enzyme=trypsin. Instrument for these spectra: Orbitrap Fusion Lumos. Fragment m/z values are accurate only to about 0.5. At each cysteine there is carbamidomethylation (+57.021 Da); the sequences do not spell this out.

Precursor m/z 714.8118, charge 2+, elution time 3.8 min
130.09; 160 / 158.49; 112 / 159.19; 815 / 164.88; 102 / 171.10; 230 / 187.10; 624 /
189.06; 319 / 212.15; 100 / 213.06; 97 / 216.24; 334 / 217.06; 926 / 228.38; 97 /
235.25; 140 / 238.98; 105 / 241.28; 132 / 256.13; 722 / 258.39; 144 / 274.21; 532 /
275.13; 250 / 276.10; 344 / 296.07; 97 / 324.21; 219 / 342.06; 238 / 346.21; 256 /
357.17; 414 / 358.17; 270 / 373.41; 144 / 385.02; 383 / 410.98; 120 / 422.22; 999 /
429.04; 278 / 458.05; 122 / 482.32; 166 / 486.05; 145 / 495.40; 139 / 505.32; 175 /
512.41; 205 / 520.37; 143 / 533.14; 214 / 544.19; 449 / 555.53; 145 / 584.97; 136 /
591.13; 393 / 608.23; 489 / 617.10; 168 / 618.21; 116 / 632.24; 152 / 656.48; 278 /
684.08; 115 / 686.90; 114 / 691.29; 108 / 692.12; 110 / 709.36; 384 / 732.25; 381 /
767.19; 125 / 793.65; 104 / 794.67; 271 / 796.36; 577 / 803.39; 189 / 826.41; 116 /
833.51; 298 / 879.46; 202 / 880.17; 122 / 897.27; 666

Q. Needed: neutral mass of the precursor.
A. 1427.609 Da, the result of (m/z minus 1.00728) times 2.

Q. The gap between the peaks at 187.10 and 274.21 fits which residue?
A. A difference of 87.11 is observed; it matches serine (S), residue mass 87.03.

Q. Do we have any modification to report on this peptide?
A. Yes. What should be reported: oxidation on M11.

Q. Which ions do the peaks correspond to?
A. {"y2 +QK": 275.13, "y3 +M[+15.9949]": 422.22, "y5 +SV": 608.23, "y6 +T": 709.36, "y7 +S": 796.36, "y8 +T": 897.27, "b2 +DA": 187.10, "b3 +S": 274.21, "y1-17": 130.09, "y6-18": 691.29, "y8-18": 879.46, "b3-18": 256.13, "b8-18": 803.39, "a2": 159.19}

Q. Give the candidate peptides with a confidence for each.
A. DASEETSTSVM[+15.9949]QK (99%)

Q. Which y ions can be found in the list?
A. y2, y3, y5, y6, y7 and y8.

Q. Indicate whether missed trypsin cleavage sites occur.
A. No site was missed.